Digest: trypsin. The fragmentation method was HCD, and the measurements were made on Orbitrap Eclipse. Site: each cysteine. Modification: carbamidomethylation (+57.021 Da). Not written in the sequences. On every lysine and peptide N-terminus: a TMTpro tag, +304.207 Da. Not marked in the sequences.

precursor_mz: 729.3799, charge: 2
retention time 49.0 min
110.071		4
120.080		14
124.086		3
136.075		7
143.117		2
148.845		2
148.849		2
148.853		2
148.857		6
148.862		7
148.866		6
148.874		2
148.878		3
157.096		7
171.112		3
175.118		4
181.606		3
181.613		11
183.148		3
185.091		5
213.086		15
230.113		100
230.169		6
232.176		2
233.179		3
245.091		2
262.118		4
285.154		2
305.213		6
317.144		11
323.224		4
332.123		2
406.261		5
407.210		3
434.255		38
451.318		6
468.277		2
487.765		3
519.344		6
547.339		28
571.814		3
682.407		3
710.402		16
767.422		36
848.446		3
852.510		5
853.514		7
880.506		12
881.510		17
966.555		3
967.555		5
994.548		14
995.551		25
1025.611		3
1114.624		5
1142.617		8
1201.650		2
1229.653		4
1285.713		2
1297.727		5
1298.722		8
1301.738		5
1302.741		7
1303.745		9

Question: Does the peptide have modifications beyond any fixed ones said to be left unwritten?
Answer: None to report.

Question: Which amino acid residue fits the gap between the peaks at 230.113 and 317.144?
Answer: Peak-to-peak difference 87.031; matches serine (S), residue mass 87.032.

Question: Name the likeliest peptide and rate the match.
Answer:
  EIYGINFSPN (confidence 99%)

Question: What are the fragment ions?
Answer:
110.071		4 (?)
120.080		14 (F immonium)
124.086		3 (?)
136.075		7 (Y immonium)
143.117		2 (internal GI-CO)
148.845		2 (?)
148.849		2 (?)
148.853		2 (?)
148.857		6 (?)
148.862		7 (?)
148.866		6 (?)
148.874		2 (?)
148.878		3 (?)
157.096		7 (internal SP-CO)
171.112		3 (internal GI)
175.118		4 (?)
181.606		3 (?)
181.613		11 (?)
183.148		3 (?)
185.091		5 (internal SP)
213.086		15 (y2-NH3)
230.113		100 (y2)
230.169		6 (?)
232.176		2 (?)
233.179		3 (?)
245.091		2 (?)
262.118		4 (internal NF)
285.154		2 (internal GIN)
305.213		6 (intact tag)
317.144		11 (y3)
323.224		4 (?)
332.123		2 (?)
406.261		5 (a1)
407.210		3 (?)
434.255		38 (b1)
451.318		6 (?)
468.277		2 (?)
487.765		3 (?)
519.344		6 (a2)
547.339		28 (b2)
571.814		3 (?)
682.407		3 (a3)
710.402		16 (b3)
767.422		36 (b4)
848.446		3 (?)
852.510		5 (a5)
853.514		7 (?)
880.506		12 (b5)
881.510		17 (?)
966.555		3 (a6)
967.555		5 (?)
994.548		14 (b6)
995.551		25 (?)
1025.611		3 (?)
1114.624		5 (?)
1142.617		8 (?)
1201.650		2 (?)
1229.653		4 (?)
1285.713		2 (?)
1297.727		5 (?)
1298.722		8 (?)
1301.738		5 (?)
1302.741		7 (?)
1303.745		9 (?)

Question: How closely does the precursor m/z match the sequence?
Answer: Compared with the calculated m/z (729.3834), the error amounts to -4.8 ppm.

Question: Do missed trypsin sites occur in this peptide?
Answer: It has none.

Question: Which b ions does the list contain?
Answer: b1, b2, b3, b4, b5 and b6.